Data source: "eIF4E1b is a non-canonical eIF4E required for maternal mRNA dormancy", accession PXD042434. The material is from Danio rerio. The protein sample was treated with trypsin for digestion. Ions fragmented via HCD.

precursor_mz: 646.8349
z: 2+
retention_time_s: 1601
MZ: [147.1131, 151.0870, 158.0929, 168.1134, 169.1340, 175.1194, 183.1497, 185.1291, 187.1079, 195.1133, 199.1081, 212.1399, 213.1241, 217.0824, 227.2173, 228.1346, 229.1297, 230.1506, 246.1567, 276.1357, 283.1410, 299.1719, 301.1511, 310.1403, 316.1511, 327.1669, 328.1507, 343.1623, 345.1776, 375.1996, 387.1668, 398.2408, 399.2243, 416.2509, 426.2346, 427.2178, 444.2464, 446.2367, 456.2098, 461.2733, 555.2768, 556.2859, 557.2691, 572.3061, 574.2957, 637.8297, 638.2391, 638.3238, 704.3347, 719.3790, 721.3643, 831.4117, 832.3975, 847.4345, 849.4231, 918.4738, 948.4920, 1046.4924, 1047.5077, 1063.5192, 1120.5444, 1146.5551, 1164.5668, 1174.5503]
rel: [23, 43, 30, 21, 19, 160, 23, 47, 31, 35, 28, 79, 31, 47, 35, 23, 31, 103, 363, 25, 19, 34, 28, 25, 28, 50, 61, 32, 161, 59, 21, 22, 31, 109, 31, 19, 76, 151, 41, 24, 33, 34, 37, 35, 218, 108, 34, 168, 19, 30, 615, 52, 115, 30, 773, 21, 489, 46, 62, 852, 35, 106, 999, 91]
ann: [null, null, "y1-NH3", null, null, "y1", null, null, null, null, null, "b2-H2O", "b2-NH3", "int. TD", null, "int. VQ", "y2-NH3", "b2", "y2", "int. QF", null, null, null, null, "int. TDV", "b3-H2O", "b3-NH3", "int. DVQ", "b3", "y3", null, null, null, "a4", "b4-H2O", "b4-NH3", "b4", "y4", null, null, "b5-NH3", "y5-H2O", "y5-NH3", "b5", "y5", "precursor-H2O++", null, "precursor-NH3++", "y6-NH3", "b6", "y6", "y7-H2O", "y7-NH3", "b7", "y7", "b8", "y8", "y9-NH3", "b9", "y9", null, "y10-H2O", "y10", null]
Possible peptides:
- KTDVQFQAEAR [high]
Mods: none | Chemical formula: C55H89N17O19 | Calculated monoisotopic mass: 1291.6521 Da | Observed mass: 1291.655 Da